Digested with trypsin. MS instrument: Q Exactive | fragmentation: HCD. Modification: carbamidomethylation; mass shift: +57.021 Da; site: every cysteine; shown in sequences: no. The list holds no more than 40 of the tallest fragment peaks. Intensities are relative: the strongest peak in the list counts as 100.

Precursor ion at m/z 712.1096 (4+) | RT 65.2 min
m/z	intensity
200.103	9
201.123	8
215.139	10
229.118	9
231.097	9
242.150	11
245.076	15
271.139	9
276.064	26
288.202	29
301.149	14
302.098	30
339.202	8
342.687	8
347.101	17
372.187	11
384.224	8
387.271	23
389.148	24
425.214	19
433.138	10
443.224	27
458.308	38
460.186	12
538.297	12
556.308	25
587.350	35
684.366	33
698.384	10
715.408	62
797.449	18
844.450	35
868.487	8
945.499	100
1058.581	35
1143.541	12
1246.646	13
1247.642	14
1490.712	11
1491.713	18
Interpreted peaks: 288.202 (y(2) +LR), 387.271 (y(3) +V), 458.308 (y(4) +A), 587.350 (y(5) +E), 715.408 (y(6) +Q), 844.450 (y(7) +E), 945.499 (y(8) +T), 1058.581 (y(9) +I), 1246.646 (y(11) +GM), 1490.712 (y(13) +DE), 301.149 (b(3) +TAQ), 372.187 (b(4) +A), 443.224 (b(5) +A), 556.308 (b(6) +L), 684.366 (b(7) +Q), 797.449 (b(8) +I), 868.487 (b(9) +A), 1143.541 (b(11) +CD), 698.384 (y(6)-NH3), 425.214 (b(5)-H2O), 538.297 (b(6)-H2O), 200.103 (AQ internal), 201.123 (DL-CO internal), 215.139 (IT internal), 229.118 (DL internal), 231.097 (TE internal), 242.150 (LQ internal), 245.076 (DE internal), 271.139 (AQA internal), 276.064 (CD internal), 302.098 (DEG internal), 347.101 (ACD internal), 384.224 (QAAL internal), 389.148 (CDL internal), 433.138 (DEGM internal), 460.186 (IACD internal), 1247.642 (y(11) M+1), 1491.713 (y(13) M+1)
Leading candidate: TAQAALQIACDLVDEGMITEQEAVLR
Conf.: 99%
Other candidates: none
Modified residues: only the fixed ones
Molecular formula: C119H201N33O43S2
Calculated monoisotopic mass: 2844.3997 Da
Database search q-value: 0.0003
Precursor neutral mass: 2844.409 Da
Order not fixed by the main ion series: T1-Q3, C10-D11, L12-V13, D14-E15, G16-M17, L25-R26